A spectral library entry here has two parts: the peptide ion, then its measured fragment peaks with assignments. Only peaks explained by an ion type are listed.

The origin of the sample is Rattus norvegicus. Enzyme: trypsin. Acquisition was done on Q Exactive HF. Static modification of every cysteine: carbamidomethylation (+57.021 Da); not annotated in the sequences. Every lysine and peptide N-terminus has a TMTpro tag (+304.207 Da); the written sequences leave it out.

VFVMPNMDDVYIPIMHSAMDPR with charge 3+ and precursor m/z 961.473
272.172 ... 100 <y2>
781.460 ... 91 <b4>
1154.545 ... 41 <y10>
650.420 ... 38 <b3>
573.198 ... 29 <internal PNMDD>
1353.651 ... 16 <b9>
551.352 ... 12 <b2>
992.556 ... 12 <b6>
404.283 ... 11 <b1>
175.119 ... 11 <y1>
136.076 ... 10 <Y immonium>
212.103 ... 10 <internal PN>
458.171 ... 6 <internal PNMD>
1452.720 ... 6 <b10>
1430.693 ... 6 <y12>
1123.596 ... 5 <b7>
1267.628 ... 5 <y11>
1615.784 ... 5 <b11>
110.071 ... 4 <H immonium>
255.145 ... 4 <y2-NH3>
753.466 ... 4 <a4>
813.368 ... 4 <y7>
944.408 ... 3 <y8>
120.081 ... 3 <F immonium>
343.143 ... 3 <internal MPN>
Reliability: 99%

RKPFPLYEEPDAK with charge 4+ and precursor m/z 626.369
1639.984 ... 100 <b8>
1769.025 ... 94 <b9>
734.438 ... 80 <y4>
1741.030 ... 54 <a9>
451.320 ... 51 <y1>
522.357 ... 50 <y2>
637.385 ... 45 <y3>
1611.990 ... 36 <a8>
1510.941 ... 33 <b7>
1347.877 ... 33 <b6>
1981.105 ... 30 <b11>
1319.882 ... 23 <a6>
136.076 ... 21 <Y immonium>
1482.946 ... 19 <a7>
213.087 ... 16 <internal PD>
1330.851 ... 12 <b6-NH3>
1137.739 ... 11 <b4>
1120.713 ... 11 <b4-NH3>
305.215 ... 10 <cleaved tag>
1234.794 ... 9 <b5>
Reliability: 99%

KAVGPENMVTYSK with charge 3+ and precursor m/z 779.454
1304.782 ... 100 <b7>
1435.823 ... 85 <b8>
802.463 ... 78 <y4>
1534.892 ... 49 <b9>
538.352 ... 43 <y2>
701.416 ... 37 <y3>
907.622 ... 36 <b3>
1407.828 ... 30 <a8>
901.532 ... 29 <y5>
964.644 ... 29 <b4>
1190.740 ... 26 <b6>
451.320 ... 26 <y1>
808.555 ... 23 <b2>
1635.939 ... 23 <b10>
1617.928 ... 21 <b10-H2O>
737.517 ... 18 <b1>
1429.733 ... 18 <y10>
1276.787 ... 12 <a7>
305.215 ... 11 <cleaved tag>
879.628 ... 11 <a3>
1032.570 ... 10 <y6>
1506.898 ... 9 <a9>
Reliability: 99%

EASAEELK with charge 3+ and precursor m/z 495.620
451.320 ... 100 <y1>
663.363 ... 48 <b4>
592.326 ... 46 <b3>
792.405 ... 44 <b5>
564.404 ... 35 <y2>
574.315 ... 31 <b3-H2O>
921.448 ... 24 <b6>
505.294 ... 20 <b2>
434.257 ... 20 <b1>
645.352 ... 12 <b4-H2O>
693.446 ... 12 <y3>
305.214 ... 11 <cleaved tag>
635.368 ... 11 <a4>
201.087 ... 8 <internal AE>
241.082 ... 7 <internal EE-H2O>
764.411 ... 7 <a5>
259.092 ... 6 <internal EE>
675.436 ... 6 <y3-H2O>
564.332 ... 6 <a3>
893.452 ... 6 <a6>
173.092 ... 3 <internal AE-CO>
231.097 ... 3 <internal EE-CO>
282.706 ... 3 <y2++>
Reliability: 99%

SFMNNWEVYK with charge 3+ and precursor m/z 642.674
898.440 ... 100 <b5>
614.383 ... 93 <y2>
159.092 ... 90 <W immonium>
451.320 ... 48 <y1>
784.398 ... 46 <b4>
713.452 ... 43 <y3>
670.355 ... 37 <b3>
539.315 ... 35 <b2>
842.494 ... 22 <y4>
136.076 ... 14 <Y immonium>
881.414 ... 13 <b5-NH3>
870.446 ... 12 <a5>
392.246 ... 12 <b1>
1196.537 ... 11 <b7-NH3>
1213.562 ... 7 <b7>
1084.520 ... 7 <b6>
1067.491 ... 7 <b6-NH3>
824.484 ... 7 <y4-H2O>
305.214 ... 6 <cleaved tag>
1056.518 ... 5 <a6>
316.129 ... 5 <internal WE>
756.403 ... 5 <a4>
521.304 ... 4 <b2-H2O>
511.320 ... 4 <a2>
229.093 ... 4 <internal NN>
120.081 ... 3 <F immonium>
Reliability: 99%

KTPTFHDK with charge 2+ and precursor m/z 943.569
1048.575 ... 100 <y6>
737.516 ... 79 <b1>
1435.820 ... 76 <b7>
451.320 ... 71 <y1>
838.564 ... 62 <b2>
1149.621 ... 59 <y7>
703.406 ... 46 <y3>
566.346 ... 36 <y2>
305.215 ... 31 <cleaved tag>
934.564 ... 28 <p-H2O++>
1320.792 ... 26 <b6>
1183.733 ... 26 <b5>
1036.664 ... 20 <b4>
850.475 ... 18 <y4>
718.413 ... 18 <b7++>
1155.736 ... 15 <a5>
810.568 ... 14 <a2>
709.521 ... 13 <a1>
Reliability: 99%